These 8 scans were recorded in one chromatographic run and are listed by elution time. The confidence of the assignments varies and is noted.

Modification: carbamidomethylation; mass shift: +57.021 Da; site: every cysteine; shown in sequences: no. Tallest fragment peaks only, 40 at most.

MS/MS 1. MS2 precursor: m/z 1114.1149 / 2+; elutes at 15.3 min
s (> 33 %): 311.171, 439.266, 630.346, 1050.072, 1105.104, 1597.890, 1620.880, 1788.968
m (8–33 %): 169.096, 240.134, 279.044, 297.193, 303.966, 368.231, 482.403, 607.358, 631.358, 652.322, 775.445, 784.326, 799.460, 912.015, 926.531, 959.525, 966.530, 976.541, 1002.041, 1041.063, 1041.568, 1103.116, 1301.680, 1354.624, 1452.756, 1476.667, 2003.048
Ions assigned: no ion series assigned
Top hit: unassigned

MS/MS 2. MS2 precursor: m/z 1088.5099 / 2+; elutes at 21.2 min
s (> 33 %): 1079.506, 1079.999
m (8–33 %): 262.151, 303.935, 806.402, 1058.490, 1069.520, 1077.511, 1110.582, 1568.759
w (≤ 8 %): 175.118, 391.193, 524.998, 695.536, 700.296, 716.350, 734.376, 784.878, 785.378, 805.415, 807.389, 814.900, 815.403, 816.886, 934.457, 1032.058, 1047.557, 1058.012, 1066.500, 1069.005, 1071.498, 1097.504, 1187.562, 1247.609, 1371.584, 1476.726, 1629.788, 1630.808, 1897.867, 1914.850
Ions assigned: 175.118 = y1; 262.151 = y2; 391.193 = y3; 700.296 = b5; 734.376 = y6; 805.415 = y7; 934.457 = y8; 1079.506 = precursor-H2O++; 1079.999 = precursor-NH3++; 1247.609 = y11; 1476.726 = y13; 1914.850 = b16
Top hit: QKYEETQAELEASQKESR with a sodium ion in place of a proton (+21.982 Da); the site is not settled (confidence 90%)
Protein match: Myosin-4 (Myh4, Q5SX39)

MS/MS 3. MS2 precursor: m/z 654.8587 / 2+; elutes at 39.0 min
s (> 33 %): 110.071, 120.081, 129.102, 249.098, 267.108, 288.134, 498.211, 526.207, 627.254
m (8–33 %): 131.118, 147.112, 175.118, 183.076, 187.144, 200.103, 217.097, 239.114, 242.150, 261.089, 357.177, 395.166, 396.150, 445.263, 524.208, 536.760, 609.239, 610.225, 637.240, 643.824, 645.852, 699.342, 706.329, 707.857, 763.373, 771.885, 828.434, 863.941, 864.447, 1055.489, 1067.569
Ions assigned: 129.102 = y1-H2O; 147.112 = y1; 242.150 = b2; 357.177 = b3; 645.852 = precursor-H2O++; 706.329 = b6; 1067.569 = y9
Top hit: LQDLVDKLQSK with a sodium ion in place of a proton (+21.982 Da); the site is not settled (confidence 30%)

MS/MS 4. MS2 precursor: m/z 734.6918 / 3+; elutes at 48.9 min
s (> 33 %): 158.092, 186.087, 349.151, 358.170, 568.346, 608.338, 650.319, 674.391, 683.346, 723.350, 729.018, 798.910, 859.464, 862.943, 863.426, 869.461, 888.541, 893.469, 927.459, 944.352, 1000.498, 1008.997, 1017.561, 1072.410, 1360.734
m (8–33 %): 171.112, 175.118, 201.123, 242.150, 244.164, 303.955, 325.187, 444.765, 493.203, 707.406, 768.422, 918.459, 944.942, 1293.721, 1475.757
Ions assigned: 158.092 = a2; 186.087 = b2; 201.123 = int(SL); 242.150 = int(QL); 349.151 = b3; 444.765 = y7++; 674.391 = y5; 729.018 = precursor-NH3+++; 862.943 = y14++; 888.541 = y7; 918.459 = y15-H2O++; 927.459 = y15++; 944.352 = b8; 1000.498 = y16-NH3++; 1008.997 = y16++; 1017.561 = y8; 1072.410 = b9
Top hit: NAYEESLDQLETLKRENK and a sodium ion in place of a proton (+21.982 Da), position not fixed by the fragments (confidence 40%)

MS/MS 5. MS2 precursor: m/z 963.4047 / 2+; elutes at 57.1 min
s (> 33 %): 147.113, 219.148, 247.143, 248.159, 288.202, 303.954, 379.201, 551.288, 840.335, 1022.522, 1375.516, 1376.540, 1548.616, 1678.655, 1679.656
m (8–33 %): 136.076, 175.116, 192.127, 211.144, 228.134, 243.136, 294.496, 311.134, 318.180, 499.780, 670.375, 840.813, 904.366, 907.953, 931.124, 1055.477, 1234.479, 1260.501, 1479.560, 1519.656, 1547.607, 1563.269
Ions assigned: 147.113 = y1; 219.148 = a2; 247.143 = b2; 248.159 = y2; 318.180 = b3; 379.201 = y3; 551.288 = y5; 840.335 = y15++; 904.366 = y8; 1260.501 = b11; 1375.516 = b12; 1479.560 = y13; 1547.607 = b14; 1548.616 = b14 M+1; 1678.655 = b15; 1679.656 = y15
Top hit: VFAENMCGLSEDATMTK and a sodium ion in place of a proton (+21.982 Da), position not fixed by the fragments (confidence 90%)
Protein match: Myosin-binding protein C, slow-type (Mybpc1, A0A571BEN1)

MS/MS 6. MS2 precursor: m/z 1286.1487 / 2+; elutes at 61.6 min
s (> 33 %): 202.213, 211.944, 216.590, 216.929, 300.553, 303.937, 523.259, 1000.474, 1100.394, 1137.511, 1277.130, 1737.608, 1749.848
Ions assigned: 523.259 = y4; 1000.474 = b9; 1137.511 = b10; 1277.130 = precursor-NH3++
Top hit: SNIDRLEGDHQLLQESLVFDNK as its M+1 isotope (confidence 50%)

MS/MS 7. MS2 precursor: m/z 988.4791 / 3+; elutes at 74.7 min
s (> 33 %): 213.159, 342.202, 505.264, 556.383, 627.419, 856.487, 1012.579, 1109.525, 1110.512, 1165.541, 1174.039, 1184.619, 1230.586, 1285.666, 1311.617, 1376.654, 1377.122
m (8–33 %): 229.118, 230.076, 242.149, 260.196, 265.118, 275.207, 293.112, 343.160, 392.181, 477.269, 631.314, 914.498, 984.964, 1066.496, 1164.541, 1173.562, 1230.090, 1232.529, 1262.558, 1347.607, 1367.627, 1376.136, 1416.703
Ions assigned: 213.159 = b2; 229.118 = int(VE); 230.076 = int(ND); 242.149 = int(LQ); 265.118 = int(EY-CO); 275.207 = y2; 293.112 = int(EY); 342.202 = b3; 392.181 = int(VEY); 477.269 = a4; 505.264 = b4; 556.383 = y5; 627.419 = y6; 856.487 = y8; 1012.579 = y10; 1109.525 = y21++; 1164.541 = y22-H2O++; 1173.562 = y22++; 1184.619 = y12; 1230.090 = y23++; 1230.586 = y23++ M+1; 1262.558 = b10; 1285.666 = y13; 1311.617 = y24++; 1367.627 = y25-NH3++; 1376.136 = y25++; 1416.703 = y14
Top hit: IVEYLQSYDEITAMTGDGVNDAPALKK, carrying a sodium ion in place of a proton (+21.982 Da) at an undetermined site (confidence 90%)
Protein match: Sarcoplasmic/endoplasmic reticulum calcium ATPase 1 (Atp2a1, Q8R429)

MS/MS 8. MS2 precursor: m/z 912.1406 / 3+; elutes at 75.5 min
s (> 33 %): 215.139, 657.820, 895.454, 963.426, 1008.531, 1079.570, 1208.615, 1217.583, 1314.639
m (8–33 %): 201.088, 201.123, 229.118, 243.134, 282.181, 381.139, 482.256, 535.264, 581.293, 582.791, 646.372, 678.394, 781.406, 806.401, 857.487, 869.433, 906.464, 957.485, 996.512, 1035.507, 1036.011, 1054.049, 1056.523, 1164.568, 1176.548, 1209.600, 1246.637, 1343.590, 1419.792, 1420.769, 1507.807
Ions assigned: 215.139 = a2; 243.134 = b2; 535.264 = y4; 657.820 = y11++; 996.512 = y17++; 1217.583 = y10; 1314.639 = y11; 1419.792 = b13
Top hit: ELAESVIAKDILHPPEVELDVTCR as its M+1 isotope (confidence 60%)

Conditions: The sample comes from Mus musculus. The digesting enzyme was trypsin. Instrument: Q Exactive HF (fragmentation by HCD).